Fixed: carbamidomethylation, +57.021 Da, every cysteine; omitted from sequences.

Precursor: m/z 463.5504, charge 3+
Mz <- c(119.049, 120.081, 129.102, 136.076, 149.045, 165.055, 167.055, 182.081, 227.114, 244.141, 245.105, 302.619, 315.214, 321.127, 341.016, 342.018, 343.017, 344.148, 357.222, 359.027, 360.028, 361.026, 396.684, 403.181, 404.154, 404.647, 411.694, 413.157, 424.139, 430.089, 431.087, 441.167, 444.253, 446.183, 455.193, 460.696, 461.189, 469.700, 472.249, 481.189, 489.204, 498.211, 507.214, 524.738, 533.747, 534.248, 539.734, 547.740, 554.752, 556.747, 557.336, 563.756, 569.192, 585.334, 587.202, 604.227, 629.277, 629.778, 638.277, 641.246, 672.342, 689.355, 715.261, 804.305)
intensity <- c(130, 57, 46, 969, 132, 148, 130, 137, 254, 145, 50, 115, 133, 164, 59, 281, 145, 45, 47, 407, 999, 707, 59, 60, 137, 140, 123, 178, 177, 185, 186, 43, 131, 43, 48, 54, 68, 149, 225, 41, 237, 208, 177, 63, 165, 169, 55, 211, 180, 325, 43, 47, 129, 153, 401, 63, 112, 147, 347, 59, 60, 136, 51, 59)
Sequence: unknown
Measured neutral mass: 1387.629 Da

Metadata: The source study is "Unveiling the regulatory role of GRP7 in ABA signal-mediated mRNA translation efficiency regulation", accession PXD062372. Source organism: Arabidopsis thaliana. Sample conditions: material: seedlings, 3 days old; strain: Col-0; genotype: wild type (no FLAG tag); extract: anti-FLAG immunoprecipitate; method: in-gel digest, nanoLC-MS/MS Q Exactive. Proteins were subjected to digestion with trypsin. Fragmentation was carried out by HCD.